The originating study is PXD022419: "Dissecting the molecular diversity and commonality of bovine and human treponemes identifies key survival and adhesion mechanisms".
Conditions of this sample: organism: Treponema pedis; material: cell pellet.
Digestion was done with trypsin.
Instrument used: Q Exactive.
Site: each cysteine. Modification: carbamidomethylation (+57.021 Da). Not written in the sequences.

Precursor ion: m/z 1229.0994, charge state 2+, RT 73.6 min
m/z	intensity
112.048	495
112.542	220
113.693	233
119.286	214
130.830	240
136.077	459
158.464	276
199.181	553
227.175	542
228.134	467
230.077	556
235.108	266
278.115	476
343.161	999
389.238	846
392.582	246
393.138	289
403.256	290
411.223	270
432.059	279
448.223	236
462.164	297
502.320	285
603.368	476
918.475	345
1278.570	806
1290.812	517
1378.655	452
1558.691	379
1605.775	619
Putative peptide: ILDNYSFVQVMNDEADTIIEK (0.90)
Calculated mass: 2456.1781 Da | Error: +2.5 ppm | Share of listed intensity explained: 44% | Cleavages seen: 6 of 20 | Protein match: DbpA RNA-binding protein (TPE_1195, S5ZU45) | Residues: 141-161 | Precursor neutral mass: 2456.184 Da
Peak annotations: y3 = 389.238, y4 = 502.320, y5 = 603.368, y8 = 918.475, y11 = 1278.570, b2 = 227.175, a2 = 199.181, LDN internal = 343.161, DNY internal = 393.138, imm(Y) = 136.077